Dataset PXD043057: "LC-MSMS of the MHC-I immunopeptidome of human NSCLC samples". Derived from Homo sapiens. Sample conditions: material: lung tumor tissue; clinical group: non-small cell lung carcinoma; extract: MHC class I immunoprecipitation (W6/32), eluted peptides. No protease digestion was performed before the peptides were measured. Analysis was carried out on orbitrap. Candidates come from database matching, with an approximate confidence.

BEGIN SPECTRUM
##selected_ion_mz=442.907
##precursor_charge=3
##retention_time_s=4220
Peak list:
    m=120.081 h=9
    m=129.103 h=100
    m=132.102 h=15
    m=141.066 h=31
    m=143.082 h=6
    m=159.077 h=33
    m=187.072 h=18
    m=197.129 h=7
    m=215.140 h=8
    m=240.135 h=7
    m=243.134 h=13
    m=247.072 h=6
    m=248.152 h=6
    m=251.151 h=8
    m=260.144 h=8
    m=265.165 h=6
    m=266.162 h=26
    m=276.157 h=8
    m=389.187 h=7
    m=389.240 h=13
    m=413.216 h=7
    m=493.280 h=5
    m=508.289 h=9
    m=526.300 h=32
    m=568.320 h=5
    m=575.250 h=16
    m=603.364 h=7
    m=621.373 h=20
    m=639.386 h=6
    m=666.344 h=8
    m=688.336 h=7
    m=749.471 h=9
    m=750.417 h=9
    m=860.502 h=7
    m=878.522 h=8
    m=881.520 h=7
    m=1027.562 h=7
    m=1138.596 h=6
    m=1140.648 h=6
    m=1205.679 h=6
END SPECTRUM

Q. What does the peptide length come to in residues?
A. Number of residues: 11.

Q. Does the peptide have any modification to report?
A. No, nothing to report.

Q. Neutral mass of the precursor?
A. The calculation (m/z − 1.00728) × 3 returns 1325.699 Da.

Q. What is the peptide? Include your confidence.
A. GEMKELLHKEL
How sure: confident, 99%
Alternative assignments: none close

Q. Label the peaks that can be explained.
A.
y1 132.102
y3 389.240
y4 526.300
y5 639.386
y7 881.520
y9 1140.648
b2 187.072
b5 575.250
b6 688.336
y2-H2O 243.134
y4-H2O 508.289
y5-H2O 621.373
a2 159.077
int EMK 389.187
int ELLH 493.280

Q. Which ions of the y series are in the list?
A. y1, y3, y4, y5, y7 and y9.